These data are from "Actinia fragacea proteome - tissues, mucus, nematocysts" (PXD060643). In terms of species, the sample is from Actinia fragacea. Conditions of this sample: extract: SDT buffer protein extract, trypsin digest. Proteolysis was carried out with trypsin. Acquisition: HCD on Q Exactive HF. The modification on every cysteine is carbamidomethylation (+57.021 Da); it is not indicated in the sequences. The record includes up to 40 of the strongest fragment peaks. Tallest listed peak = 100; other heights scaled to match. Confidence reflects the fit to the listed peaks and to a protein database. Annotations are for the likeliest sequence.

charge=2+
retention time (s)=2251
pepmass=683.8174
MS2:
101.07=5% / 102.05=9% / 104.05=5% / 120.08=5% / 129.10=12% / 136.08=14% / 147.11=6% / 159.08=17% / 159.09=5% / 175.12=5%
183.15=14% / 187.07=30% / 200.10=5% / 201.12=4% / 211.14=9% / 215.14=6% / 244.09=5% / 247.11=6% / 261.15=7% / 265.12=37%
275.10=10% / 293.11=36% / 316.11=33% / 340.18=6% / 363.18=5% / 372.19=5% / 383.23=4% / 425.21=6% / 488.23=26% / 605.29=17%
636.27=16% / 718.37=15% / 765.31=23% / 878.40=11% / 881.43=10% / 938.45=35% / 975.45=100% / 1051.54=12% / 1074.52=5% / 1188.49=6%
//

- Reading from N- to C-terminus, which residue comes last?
  R (arginine).

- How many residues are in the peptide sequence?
  Number of residues: 12.

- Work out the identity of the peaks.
  y1 +R	175.12
y3 +GM	363.18
y6 +SGE	636.27
y7 +E	765.31
y8 +L	878.40
y9 +P	975.45
y9^2	488.23
y10 +V	1074.52
b2 +EY	293.11
b2-18	275.10
a1	102.05
a2	265.12
internal GE-28	159.08
internal PL-28	183.15
internal GE	187.07
internal PL	211.14
internal GEG	244.09
internal PLE	340.18
Imm-M	104.05
Imm-Y	136.08

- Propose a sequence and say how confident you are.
  EYVPLESGEGMR
Match confidence: confident

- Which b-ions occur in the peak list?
  b2.

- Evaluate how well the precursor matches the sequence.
  The computed m/z is 683.8190; the error is therefore -2.4 ppm.